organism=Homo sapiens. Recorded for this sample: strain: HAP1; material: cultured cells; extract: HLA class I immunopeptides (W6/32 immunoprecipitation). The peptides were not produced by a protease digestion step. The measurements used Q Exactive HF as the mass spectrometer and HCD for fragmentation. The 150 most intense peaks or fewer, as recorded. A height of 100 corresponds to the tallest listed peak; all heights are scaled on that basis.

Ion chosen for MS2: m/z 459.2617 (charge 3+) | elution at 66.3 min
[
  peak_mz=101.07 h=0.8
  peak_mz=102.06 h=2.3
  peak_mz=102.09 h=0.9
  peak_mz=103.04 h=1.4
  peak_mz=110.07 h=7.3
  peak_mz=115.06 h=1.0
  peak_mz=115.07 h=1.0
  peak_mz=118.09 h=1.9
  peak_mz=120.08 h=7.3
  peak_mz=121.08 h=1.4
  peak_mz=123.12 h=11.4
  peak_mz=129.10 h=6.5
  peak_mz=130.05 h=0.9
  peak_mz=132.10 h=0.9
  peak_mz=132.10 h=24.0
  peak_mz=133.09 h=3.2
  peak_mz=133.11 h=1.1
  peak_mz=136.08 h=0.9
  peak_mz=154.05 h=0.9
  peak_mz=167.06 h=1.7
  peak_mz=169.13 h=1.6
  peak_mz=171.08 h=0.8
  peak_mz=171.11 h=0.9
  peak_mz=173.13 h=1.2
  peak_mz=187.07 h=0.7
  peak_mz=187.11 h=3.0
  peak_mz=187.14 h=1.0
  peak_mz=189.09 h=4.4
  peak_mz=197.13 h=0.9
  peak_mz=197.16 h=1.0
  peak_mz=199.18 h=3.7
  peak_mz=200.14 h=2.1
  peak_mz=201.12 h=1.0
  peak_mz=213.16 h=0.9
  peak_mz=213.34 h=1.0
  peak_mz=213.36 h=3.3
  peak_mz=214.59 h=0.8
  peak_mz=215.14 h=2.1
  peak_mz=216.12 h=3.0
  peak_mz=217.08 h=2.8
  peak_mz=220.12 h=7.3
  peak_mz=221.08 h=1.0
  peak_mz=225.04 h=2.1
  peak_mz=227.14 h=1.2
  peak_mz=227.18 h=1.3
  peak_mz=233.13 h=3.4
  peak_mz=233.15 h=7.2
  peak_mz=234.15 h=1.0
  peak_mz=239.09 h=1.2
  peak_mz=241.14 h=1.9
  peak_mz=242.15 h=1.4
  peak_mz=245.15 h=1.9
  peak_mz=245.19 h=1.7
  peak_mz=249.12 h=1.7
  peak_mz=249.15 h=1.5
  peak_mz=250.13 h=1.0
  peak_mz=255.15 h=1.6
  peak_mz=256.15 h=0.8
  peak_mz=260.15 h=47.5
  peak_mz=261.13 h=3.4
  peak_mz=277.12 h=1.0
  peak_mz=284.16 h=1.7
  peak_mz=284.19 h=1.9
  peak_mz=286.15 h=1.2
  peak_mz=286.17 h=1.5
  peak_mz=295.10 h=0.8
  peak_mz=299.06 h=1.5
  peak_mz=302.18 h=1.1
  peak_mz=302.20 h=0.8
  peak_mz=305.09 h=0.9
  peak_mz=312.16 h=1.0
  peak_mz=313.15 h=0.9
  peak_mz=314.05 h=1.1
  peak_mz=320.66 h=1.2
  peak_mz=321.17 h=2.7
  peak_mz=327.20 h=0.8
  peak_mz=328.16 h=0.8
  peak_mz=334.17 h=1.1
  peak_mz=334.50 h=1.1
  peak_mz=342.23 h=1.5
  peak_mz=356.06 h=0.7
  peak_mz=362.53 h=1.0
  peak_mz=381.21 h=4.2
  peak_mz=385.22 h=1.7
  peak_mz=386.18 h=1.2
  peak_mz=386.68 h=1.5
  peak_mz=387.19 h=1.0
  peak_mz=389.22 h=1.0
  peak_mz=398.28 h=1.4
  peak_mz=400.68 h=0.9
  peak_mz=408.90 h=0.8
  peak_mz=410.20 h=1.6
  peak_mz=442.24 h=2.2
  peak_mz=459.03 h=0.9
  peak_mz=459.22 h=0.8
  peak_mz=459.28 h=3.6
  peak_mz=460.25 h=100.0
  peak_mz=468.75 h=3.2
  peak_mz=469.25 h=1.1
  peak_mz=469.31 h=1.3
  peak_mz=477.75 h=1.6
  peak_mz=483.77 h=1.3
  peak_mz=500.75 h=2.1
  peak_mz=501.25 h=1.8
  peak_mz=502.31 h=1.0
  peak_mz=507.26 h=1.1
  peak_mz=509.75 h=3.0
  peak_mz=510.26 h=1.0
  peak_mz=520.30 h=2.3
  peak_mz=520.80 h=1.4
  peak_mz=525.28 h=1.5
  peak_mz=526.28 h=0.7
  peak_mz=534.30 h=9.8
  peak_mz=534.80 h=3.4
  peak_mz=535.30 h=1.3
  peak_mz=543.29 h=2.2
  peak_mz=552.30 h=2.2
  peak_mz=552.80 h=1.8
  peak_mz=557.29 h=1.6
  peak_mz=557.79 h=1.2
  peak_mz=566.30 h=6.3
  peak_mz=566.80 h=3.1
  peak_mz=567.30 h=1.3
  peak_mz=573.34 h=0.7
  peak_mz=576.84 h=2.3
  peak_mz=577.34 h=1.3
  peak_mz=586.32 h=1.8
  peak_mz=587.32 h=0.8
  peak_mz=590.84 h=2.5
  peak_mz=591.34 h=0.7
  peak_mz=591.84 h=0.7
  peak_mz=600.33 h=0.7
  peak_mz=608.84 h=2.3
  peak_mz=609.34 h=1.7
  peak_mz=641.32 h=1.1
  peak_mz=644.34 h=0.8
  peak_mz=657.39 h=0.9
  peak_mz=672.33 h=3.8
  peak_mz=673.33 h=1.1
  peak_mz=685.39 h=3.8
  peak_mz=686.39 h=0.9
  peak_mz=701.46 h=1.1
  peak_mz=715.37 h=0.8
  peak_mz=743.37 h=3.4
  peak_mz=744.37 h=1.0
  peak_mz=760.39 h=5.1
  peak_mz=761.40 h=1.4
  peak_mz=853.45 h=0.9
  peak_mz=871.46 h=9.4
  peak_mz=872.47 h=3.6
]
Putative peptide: REVGTEAKM[Oxidation]LLL
Estimated probability: 99%
Modified residues: oxidation on M9
Calculated monoisotopic mass: 1374.7541 Da
Mass error: +6.7 ppm
Bond coverage: 10 of 11
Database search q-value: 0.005
From protein: Proteasomal ATPase-associated factor 1 (PAAF1, Q9BRP4)
Protein positions: 245-256
Taxon: Homo sapiens
Neutral mass: 1374.763 Da
Order taken from the database: R1-E2
Annotation: 132.10 (y(1)) | 245.19 (y(2)) | 286.15 (b(2)) | 385.22 (b(3)) | 442.24 (b(4)) | 543.29 (b(5)) | 672.33 (b(6)) | 743.37 (b(7)) | 871.46 (b(8)) | 509.75 (b(9)^2+) | 566.30 (b(10)^2+) | 227.18 (y(2)-H2O) | 853.45 (b(8)-H2O) | 500.75 (b(9)-H2O^2+) | 557.29 (b(10)-H2O^2+) | 644.34 (a(6)) | 715.37 (a(7)) | 387.19 (EVGT internal) | 389.22 (KM[Oxidation]L internal) | 502.31 (KM[Oxidation]LL internal) | 102.06 (immonium E) | 133.11 (y(1) 13C) | 501.25 (b(9)-H2O^2+ 13C) | 510.26 (b(9)^2+ 13C) | 557.79 (b(10)-H2O^2+ 13C) | 566.80 (b(10)^2+ 13C) | 567.30 (b(10)^2+ 13C2) | 673.33 (b(6) 13C) | 744.37 (b(7) 13C) | 872.47 (b(8) 13C)